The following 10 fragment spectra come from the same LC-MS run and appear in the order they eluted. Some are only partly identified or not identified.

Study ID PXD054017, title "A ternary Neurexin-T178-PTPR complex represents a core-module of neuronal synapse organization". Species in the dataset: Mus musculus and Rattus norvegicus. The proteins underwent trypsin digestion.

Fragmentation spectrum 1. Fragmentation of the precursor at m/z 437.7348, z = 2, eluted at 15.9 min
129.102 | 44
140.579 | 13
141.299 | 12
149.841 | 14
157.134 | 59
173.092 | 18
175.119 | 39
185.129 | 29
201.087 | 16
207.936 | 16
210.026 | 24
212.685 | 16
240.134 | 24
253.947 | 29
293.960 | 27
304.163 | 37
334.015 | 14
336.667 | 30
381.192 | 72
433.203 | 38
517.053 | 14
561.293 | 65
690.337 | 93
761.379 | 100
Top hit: IAEKEER
Est. probability: 99%
Intensity explained: 71% | Bond coverage: 6 of 6 | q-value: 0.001
Assignments:
a2	157.13
int AE-CO	173.09
y1	175.12
b2	185.13
int AE	201.09
y2	304.16
y5-H2O++	336.67
y6++	381.19
y3	433.20
y4	561.29
y5	690.34
y6	761.38

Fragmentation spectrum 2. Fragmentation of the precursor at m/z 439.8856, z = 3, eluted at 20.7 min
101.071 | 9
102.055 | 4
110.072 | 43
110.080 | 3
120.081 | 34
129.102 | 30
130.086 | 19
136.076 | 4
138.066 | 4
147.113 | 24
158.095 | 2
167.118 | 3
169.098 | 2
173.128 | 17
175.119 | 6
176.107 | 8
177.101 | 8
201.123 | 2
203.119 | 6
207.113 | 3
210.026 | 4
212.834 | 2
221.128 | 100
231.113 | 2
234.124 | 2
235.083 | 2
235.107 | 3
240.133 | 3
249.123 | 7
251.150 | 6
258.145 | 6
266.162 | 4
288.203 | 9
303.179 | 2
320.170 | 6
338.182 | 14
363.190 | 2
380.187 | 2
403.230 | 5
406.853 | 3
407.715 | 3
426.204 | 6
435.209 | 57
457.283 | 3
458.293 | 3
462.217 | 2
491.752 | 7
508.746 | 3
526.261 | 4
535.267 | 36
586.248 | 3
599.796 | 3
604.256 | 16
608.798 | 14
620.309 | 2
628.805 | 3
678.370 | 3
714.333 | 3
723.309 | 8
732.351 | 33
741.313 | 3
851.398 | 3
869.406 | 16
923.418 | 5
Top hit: TFSLHKN(-nh3)GSSEK
Est. probability: 70%
Assignments:
immonium E	102.06
immonium H	110.07
immonium F	120.08
y1-H2O	129.10
y1-NH3	130.09
y1	147.11
int SL-CO	173.13
int SL	201.12
int FS-CO	207.11
a2	221.13
b2-H2O	231.11
int FS	235.11
b2	249.12
int LH	251.15
y2-H2O	258.15
int HK	266.16
int SLH-H2O	320.17
int SLH	338.18
y3	363.19
b8-NH3++	426.20
y8++	435.21
y9++	491.75
y10-H2O++	526.26
y10++	535.27
y6-H2O	586.25
y11-H2O++	599.80
y6	604.26
y11++	608.80
y7-H2O	714.33
y7	732.35
b8-NH3	851.40
y8	869.41

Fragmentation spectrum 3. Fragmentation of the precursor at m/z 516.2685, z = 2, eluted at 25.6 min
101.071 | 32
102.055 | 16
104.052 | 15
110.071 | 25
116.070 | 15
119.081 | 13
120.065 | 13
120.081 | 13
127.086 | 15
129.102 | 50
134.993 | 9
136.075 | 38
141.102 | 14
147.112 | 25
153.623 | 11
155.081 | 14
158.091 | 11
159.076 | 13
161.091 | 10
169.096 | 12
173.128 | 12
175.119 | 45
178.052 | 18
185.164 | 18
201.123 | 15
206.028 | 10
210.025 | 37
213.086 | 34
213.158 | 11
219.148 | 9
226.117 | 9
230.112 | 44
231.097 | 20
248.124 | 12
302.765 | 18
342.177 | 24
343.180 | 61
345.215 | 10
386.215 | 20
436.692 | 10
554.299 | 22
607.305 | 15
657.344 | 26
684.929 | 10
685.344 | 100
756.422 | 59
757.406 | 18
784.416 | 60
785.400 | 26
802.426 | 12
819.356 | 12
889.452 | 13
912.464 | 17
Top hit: TQRPAMVQT
Est. probability: 99%
Intensity explained: 48% | Bond coverage: 6 of 8 | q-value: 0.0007
Assignments:
immonium Q	101.07
y1-H2O	102.06
immonium M	104.05
y1	120.07
b2-NH3	213.09
b2	230.11
y2-NH3	231.10
y2	248.12
b6++	343.18
b3	386.22
b5	554.30
b6	685.34
a7	756.42
b7	784.42
y7-NH3	785.40
y7	802.43
b8	912.46

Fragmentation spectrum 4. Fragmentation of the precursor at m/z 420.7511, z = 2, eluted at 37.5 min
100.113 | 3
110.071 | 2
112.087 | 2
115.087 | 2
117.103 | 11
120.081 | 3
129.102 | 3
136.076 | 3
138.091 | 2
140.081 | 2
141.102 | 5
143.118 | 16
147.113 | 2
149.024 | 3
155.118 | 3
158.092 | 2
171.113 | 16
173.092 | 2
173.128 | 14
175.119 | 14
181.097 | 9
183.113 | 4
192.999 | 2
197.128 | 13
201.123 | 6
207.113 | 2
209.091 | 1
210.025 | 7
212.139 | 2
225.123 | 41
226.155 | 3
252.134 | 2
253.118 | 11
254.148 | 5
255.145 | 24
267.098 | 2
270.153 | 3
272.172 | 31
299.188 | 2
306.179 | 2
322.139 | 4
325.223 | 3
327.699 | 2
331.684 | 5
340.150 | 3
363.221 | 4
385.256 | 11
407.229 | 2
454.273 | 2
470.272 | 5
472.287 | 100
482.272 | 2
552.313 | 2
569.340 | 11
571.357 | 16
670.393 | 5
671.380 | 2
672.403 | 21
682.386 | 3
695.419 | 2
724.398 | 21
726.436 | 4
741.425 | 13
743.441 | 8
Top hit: no confident match

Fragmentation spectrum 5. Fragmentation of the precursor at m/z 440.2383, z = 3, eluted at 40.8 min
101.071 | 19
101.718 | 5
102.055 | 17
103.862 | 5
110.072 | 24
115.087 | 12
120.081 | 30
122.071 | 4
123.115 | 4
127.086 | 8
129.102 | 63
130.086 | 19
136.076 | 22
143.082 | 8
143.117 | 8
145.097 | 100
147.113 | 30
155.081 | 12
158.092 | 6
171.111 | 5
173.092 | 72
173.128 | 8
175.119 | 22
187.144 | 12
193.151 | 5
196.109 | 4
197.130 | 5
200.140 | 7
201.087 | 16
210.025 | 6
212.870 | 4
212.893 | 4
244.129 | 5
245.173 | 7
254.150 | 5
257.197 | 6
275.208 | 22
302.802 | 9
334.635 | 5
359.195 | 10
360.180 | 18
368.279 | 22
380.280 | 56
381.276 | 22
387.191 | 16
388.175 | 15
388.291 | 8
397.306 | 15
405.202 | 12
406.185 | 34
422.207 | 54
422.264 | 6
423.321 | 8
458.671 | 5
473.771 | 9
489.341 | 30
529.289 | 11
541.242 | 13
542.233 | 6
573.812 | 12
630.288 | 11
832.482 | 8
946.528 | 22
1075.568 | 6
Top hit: TAAEND(-h2o)FVTLKK
Est. probability: 85%
Intensity explained: 47% | Bond coverage: 7 of 11 | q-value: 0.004 | From protein: Keratin, type II cytoskeletal 2 epidermal (KRT2, P35908) | Position in protein: 276-287
Assignments:
immonium E	102.06
immonium F	120.08
y1-H2O	129.10
y1-NH3	130.09
a2	145.10
y1	147.11
b2-H2O	155.08
b2	173.09
b3	244.13
y4++	245.17
y2-H2O	257.20
y2	275.21
y9+++	359.20
y3	388.29
y8++	473.77
y4	489.34
y9-H2O++	529.29
y10++	573.81
y8	946.53
y9	1075.57

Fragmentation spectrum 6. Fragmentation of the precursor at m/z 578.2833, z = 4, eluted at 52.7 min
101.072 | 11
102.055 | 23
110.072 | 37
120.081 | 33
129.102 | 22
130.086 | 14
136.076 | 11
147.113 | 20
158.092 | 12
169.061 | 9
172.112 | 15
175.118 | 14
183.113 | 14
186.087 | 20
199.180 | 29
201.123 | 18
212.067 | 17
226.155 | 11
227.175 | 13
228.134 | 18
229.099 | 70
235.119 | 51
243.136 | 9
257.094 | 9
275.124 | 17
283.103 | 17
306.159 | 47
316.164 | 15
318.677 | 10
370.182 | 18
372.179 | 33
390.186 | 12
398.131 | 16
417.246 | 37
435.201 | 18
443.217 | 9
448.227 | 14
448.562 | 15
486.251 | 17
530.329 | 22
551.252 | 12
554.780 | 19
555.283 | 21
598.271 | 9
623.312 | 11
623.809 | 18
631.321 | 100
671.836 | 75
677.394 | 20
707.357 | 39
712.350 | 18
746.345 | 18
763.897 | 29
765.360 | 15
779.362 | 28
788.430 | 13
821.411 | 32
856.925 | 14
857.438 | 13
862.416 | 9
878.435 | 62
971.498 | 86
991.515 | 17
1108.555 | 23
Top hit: C(pyrocam)LLNNADLAPHHPKDPVEMR
Est. probability: 75%
Assignments:
immonium E	102.06
immonium H	110.07
y1-NH3	158.09
y1	175.12
int NA	186.09
int LL-CO	199.18
int PK	226.16
int LL	227.18
int LN	228.13
a2	229.10
int PH	235.12
b2	257.09
int HH	275.12
y2	306.16
y5++	316.16
b3	370.18
int PHH	372.18
y3	435.20
int APHH	443.22
y11+++	448.23
y11+++ isotope	448.56
y8++	486.25
y9++	554.78
y9++ isotope	555.28
b5	598.27
y10++	623.31
y5	631.32
y11++	671.84
y12++	707.36
int PHHPKD	712.35
y6	746.35
y13++	763.90
y14++	821.41
y15++	856.93
y8	971.50
y9	1108.56

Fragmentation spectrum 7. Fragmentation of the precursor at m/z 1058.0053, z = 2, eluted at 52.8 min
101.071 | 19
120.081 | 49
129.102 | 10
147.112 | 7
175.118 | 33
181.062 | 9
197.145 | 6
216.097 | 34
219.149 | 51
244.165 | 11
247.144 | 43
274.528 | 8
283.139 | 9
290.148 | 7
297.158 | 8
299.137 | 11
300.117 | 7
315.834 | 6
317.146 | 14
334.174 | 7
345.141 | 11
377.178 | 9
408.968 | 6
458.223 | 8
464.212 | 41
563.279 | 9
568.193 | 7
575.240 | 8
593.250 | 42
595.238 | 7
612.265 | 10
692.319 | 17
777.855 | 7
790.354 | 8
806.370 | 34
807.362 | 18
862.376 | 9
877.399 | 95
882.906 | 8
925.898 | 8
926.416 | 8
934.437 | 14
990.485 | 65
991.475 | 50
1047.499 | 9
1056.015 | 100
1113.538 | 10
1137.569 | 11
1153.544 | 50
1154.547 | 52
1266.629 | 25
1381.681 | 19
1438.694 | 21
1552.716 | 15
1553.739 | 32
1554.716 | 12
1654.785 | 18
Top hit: FVSQTNGN(deam)LYIANVESSDR
Est. probability: 80%
Competing matches: FVSQTN(deam)GNLYIANVESSDR (confidence 20%)
Assignments, taking the likeliest candidate:
immonium Q	101.07
immonium F	120.08
y1	175.12
int SQ	216.10
a2	219.15
b2	247.14
y2	290.15
int SQT	317.15
b3	334.17
y3	377.18
y4	464.21
b5	563.28
y5-H2O	575.24
y5	593.25
y6	692.32
y7	806.37
y8	877.40
y16-NH3++	882.91
y17-NH3++	926.42
y9	990.49
y10	1153.54
y10 isotope	1154.55
y11	1266.63
y13	1438.69
y14	1552.72

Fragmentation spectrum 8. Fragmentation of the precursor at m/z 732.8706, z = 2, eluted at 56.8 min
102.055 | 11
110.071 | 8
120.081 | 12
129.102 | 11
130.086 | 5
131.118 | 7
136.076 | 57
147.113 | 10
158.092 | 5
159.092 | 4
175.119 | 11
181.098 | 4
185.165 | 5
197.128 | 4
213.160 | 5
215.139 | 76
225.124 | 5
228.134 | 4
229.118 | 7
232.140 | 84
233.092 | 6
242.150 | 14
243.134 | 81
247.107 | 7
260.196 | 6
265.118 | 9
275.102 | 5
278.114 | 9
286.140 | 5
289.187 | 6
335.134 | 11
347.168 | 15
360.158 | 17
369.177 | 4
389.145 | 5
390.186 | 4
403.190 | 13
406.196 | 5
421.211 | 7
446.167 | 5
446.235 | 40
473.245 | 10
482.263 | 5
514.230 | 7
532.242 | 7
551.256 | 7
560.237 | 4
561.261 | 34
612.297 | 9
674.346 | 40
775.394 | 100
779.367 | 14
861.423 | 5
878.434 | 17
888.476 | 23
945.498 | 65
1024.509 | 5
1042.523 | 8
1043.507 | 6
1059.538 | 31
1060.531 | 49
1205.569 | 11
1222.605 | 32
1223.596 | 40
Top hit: IQYN(deam)GLTLDVDGR
Est. probability: 55%
Competing matches: IQ(deam)YNGLTLDVDGR (confidence 40%)
Assignments, taking the likeliest candidate:
immonium Y	136.08
y1-NH3	158.09
y1	175.12
int LT-H2O	197.13
int LT	215.14
b2-NH3	225.12
int LD	229.12
y2	232.14
b2	242.15
int N(deam)GL	286.14
y3	347.17
y4	446.24
b5-NH3	560.24
y5	561.26
y11++	612.30
y6	674.35
y7	775.39
y8	888.48
y9	945.50
y10-H2O	1042.52
y10-NH3	1043.51
y10	1060.53
y11-H2O	1205.57
y11	1223.60

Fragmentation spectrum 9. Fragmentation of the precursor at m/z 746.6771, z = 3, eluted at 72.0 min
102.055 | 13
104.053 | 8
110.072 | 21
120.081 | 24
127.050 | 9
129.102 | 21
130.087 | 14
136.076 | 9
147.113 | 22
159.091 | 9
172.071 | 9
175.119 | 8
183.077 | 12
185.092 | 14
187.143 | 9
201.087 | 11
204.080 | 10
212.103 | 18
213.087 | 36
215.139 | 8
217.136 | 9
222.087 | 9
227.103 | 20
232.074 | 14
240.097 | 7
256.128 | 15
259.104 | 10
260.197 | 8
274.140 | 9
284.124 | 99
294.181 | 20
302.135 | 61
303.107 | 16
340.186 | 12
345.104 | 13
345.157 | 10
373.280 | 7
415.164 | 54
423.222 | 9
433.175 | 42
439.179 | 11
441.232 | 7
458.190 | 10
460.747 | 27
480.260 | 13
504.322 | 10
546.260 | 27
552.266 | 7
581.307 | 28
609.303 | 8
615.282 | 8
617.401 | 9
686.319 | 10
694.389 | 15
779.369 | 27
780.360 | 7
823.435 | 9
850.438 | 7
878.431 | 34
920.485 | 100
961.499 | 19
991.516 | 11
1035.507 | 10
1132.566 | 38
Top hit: (fo)-TATMLC(cam)AASGNPDPEITWFK
Est. probability: 90%
Intensity explained: 75% | Bond coverage: 13 of 19
Assignments:
a1	102.06
immonium M	104.05
immonium F	120.08
y1-H2O	129.10
y1-NH3	130.09
y1	147.11
immonium W	159.09
int GN	172.07
b2-H2O	183.08
int PD-CO	185.09
int IT-CO	187.14
b2	201.09
int C(cam)A-CO	204.08
int NP	212.10
int PD	213.09
int IT	215.14
int PE	227.10
int C(cam)A	232.07
int SGN	259.10
a3	274.14
b3-H2O	284.12
y2	294.18
b3	302.14
int PEI	340.19
int LC(cam)A	345.16
b4-H2O	415.16
b4	433.18
int PDPE	439.18
int PEIT	441.23
y7++	460.75
y3	480.26
b5	546.26
int PDPEI	552.27
y4	581.31
y5	694.39
y6	823.44
y7	920.49
y8	1035.51
y9	1132.57

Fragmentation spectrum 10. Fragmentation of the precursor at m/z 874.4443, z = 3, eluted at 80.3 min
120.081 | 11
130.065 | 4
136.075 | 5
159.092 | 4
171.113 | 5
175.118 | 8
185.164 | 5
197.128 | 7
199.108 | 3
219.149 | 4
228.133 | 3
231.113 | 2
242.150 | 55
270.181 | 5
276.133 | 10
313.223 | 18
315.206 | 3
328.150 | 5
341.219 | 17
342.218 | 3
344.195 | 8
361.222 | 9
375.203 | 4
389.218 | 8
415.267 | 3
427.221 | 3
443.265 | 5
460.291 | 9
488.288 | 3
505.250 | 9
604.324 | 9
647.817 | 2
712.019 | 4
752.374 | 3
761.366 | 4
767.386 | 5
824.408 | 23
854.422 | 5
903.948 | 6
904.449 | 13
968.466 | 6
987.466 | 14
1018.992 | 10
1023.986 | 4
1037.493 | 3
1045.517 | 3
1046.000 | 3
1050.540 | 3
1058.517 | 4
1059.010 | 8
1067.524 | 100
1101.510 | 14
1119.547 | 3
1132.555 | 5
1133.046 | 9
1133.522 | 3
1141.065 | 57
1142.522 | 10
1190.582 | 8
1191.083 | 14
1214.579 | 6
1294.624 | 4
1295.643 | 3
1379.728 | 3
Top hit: unknown